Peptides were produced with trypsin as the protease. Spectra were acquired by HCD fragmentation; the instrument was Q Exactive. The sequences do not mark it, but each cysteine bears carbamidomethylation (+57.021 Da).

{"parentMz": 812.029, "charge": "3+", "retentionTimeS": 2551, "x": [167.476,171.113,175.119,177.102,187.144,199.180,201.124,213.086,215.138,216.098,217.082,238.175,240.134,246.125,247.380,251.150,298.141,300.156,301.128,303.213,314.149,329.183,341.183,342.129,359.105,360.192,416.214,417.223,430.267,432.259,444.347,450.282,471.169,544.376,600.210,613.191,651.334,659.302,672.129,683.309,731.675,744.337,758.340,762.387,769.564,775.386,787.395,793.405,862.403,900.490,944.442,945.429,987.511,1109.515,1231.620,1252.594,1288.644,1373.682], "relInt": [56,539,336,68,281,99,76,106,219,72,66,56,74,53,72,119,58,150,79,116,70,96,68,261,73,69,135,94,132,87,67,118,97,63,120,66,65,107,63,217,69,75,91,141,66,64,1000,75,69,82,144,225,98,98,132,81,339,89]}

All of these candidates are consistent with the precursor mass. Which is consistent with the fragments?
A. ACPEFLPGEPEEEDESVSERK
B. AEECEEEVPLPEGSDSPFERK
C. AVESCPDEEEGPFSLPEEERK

AVESCPDEEEGPFSLPEEERK, candidate C.

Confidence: almost certain
Fragment ions:
m/z 303.213: y2
m/z 432.259: y3
m/z 787.395: y6
m/z 900.490: y7
m/z 987.511: y8
m/z 1231.620: y10
m/z 1288.644: y11
m/z 944.442: y16++
m/z 171.113: b2
m/z 300.156: b3
m/z 342.129: internal-PDE
m/z 471.169: internal-PDEE